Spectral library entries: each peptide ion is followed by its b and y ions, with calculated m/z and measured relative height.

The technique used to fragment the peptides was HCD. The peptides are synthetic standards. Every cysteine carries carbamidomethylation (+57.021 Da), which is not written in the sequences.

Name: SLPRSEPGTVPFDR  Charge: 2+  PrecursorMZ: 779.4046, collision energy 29
175.119(100.0) = y1,
201.123(7.0) = b2,
454.277(10.0) = b4,
534.267(26.0) = y4,
633.336(4.0) = y5,
670.352(60.0) = b6,
679.347(30.0) = y12²⁺,
824.426(4.0) = b8,
888.457(78.0) = y8,
925.474(4.0) = b9,
1017.500(9.0) = y9,
1024.542(42.0) = b10,
1104.532(21.0) = y10,
1383.690(72.0) = b13

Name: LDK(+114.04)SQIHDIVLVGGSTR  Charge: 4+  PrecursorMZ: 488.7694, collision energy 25
175.119(2.0) = y1,
210.614(2.0) = y4²⁺,
229.118(2.0) = b2,
239.124(4.0) = y5²⁺,
276.167(2.0) = y2,
288.659(7.0) = y6²⁺,
363.199(6.0) = y3,
420.220(12.0) = y4,
468.749(1.0) = b7²⁺,
471.256(2.0) = b3,
477.242(100.0) = y5,
526.262(8.0) = b8²⁺,
575.320(2.0) = y15³⁺,
576.310(18.0) = y6,
577.320(4.0) = y11²⁺,
582.804(29.0) = b9²⁺,
632.338(71.0) = b10²⁺,
688.880(49.0) = b11²⁺,
738.414(2.0) = b12²⁺,
799.431(1.0) = b6,
1051.517(1.0) = b8,
1164.601(1.0) = b9,
1263.669(4.0) = b10

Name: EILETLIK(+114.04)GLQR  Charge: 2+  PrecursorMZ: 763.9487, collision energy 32
175.119(14.0) = y1,
243.134(73.0) = b2,
303.178(13.0) = y2,
356.218(18.0) = b3,
414.756(6.0) = y6²⁺,
416.262(6.0) = y3,
471.298(4.0) = y7²⁺,
473.283(83.0) = y4,
485.261(10.0) = b4,
521.822(9.0) = y8²⁺,
586.308(12.0) = b5,
642.885(11.0) = y10²⁺,
699.392(13.0) = b6,
715.421(100.0) = y5,
812.476(5.0) = b7,
828.505(92.0) = y6,
941.589(67.0) = y7,
1042.637(94.0) = y8,
1054.614(3.0) = b8,
1171.679(72.0) = y9,
1284.763(47.0) = y10

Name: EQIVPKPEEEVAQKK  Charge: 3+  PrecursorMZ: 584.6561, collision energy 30
147.113(5.0) = y1,
258.108(17.0) = b2,
275.208(3.0) = y2,
371.193(5.0) = b3,
403.266(2.0) = y3,
461.256(1.0) = b8²⁺,
470.261(1.0) = b4,
474.303(7.0) = y4,
529.280(24.0) = y9²⁺,
573.372(3.0) = y5,
593.327(13.0) = y10²⁺,
641.854(100.0) = y11²⁺,
691.388(39.0) = y12²⁺,
702.414(3.0) = y6,
747.930(19.0) = y13²⁺,
831.457(3.0) = y7,
960.500(2.0) = y8,
1057.552(45.0) = y9,
1185.647(1.0) = y10,
1282.700(3.0) = y11